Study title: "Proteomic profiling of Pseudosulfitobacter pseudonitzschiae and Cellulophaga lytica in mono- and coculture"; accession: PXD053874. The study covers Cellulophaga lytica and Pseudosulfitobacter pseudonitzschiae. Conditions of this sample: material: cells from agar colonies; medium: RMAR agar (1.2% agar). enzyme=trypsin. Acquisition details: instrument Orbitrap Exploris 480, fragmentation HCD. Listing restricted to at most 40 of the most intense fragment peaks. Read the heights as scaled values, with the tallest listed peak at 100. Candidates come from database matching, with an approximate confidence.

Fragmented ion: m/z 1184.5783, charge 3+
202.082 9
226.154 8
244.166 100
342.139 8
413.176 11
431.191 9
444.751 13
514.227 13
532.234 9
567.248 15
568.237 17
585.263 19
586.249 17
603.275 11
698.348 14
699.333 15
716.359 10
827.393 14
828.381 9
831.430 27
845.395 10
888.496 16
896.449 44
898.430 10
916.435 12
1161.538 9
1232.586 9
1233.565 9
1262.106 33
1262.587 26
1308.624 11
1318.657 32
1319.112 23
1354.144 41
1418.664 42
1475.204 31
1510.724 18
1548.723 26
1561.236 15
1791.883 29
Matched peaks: y2 +PK 244.166, y8 831.430, y11 +TND 1161.538, y12 +F 1308.624, y17 1791.883, y17++ 896.449, y24++ 1262.106, y25++ +L 1318.657, y26++ +A 1354.144, y27++ +E 1418.664, y28++ +L 1475.204, y29++ +A 1510.724, b2 +SN 202.082, b5 +TGA 431.191, b6 +T 532.234, b7 +A 603.275, b8 +L 716.359, b9 +E 845.395, b10 +A 916.435, y2-H2O 226.154, b4-H2O 342.139, b5-H2O 413.176, b6-H2O 514.227, b7-H2O 585.263, b7-NH3 586.249, b8-H2O 698.348, b8-NH3 699.333, b9-H2O 827.393, b9-NH3 828.381, b10-H2O 898.430
Likeliest peptide: SNTGATALEALN[-17.0265]GTEFSIPVSSLFTNDGTGTRDPK - 35%; else none of these - 65%
Observed mass: 3550.713 Da